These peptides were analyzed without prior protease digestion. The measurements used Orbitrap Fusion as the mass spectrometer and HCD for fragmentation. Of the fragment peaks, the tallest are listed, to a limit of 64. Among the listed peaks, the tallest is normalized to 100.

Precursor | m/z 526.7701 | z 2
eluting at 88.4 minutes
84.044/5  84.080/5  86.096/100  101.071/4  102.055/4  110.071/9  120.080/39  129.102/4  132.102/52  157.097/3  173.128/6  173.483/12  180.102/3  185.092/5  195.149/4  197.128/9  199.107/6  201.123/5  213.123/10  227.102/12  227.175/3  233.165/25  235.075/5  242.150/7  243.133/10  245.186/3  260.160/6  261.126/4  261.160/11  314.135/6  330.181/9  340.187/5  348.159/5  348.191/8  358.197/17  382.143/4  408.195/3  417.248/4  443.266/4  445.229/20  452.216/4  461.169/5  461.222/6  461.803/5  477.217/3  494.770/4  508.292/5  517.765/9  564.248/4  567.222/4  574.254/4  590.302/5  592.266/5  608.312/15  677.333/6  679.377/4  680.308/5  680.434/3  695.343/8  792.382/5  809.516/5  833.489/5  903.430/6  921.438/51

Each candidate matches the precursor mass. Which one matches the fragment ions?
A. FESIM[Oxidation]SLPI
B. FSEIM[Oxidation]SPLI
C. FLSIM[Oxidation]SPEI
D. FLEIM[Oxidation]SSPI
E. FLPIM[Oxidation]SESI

Option C.

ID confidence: secure, 99%
Assignments:
84.04 E-H2O immonium
86.10 L/I immonium
102.06 E immonium
120.08 F immonium
132.10 y1
157.10 int. SP-CO
173.13 int. LS-CO
185.09 int. SP
199.11 int. PE-CO
201.12 int. LS
227.10 int. PE
233.17 a2
235.08 int. M[Oxidation]S
243.13 y2-H2O
261.13 int. IM[Oxidation]
261.16 b2
314.14 int. SPE
330.18 b3-H2O
340.19 y3-H2O
348.16 int. SIM[Oxidation]
348.19 b3
358.20 y3
443.27 b4-H2O
445.23 y4
461.17 int. M[Oxidation]SPE
494.77 precursor-CH4SO++
517.77 precursor-H2O++
574.25 y5-H2O
590.30 b5-H2O
592.27 y5
608.31 b5
677.33 b6-H2O
695.34 b6
903.43 b8-H2O
921.44 b8